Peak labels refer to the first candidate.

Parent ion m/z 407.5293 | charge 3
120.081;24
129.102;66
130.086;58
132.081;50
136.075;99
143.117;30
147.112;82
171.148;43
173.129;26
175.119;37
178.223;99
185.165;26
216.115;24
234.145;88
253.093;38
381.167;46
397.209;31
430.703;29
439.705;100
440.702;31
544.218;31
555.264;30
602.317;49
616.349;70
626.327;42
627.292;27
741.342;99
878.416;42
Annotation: 439.705 y8 2+, 741.342 y7, 136.075 imm Y, 234.145 y2, 147.112 y1, 129.102 a2, 130.086 y1-NH3, 381.167 int GWH, 878.416 y8, 253.093 int HD, 397.209 y3, 430.703 y8-H2O 2+
Potential peptides:
1. VGWHDAGTYSK | firm
Modified residues: none | Monoisotopic mass: 1219.5622 Da | Residues the ladder does not order: V1-W3, D5-T8

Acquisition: The biological material was derived from Pyropia haitanensis. Sample details: material: thalli; treatment: hydrated (control). Protein digestion was performed with trypsin. Spectra from Orbitrap Fusion Lumos, fragmentation method HCD.